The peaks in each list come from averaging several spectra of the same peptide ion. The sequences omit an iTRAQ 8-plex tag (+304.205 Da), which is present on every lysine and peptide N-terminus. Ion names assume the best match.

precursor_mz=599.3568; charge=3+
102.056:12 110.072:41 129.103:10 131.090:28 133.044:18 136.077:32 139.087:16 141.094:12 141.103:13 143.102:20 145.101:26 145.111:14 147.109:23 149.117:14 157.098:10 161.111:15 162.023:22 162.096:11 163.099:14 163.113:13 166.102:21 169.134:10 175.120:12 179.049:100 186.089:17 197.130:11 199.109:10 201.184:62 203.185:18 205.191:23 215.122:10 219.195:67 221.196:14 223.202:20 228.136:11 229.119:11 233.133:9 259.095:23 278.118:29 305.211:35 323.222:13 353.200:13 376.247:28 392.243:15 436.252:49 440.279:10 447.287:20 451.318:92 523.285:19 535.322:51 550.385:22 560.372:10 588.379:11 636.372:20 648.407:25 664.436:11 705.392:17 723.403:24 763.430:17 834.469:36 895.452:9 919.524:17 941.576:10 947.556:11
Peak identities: [(451.318, "y1"), (550.385, "y2"), (664.436, "y3"), (436.252, "b1"), (535.322, "b2"), (648.407, "b3"), (763.430, "b4"), (834.469, "b5"), (947.556, "b6"), (305.211, "tag ion")]
Interpretation: MVIN[+0.9840]ALNANVK
Conf.: secure, 99%
Next best: n/a
Modifications: deamidation on N4
Molecular formula: C65[13C]14H138N20[15N]2O22S
Calculated monoisotopic mass: 1795.0487 Da
Cleavages seen: 9 of 10

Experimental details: The biological material was derived from Escherichia coli. Peptide fragmentation: HCD.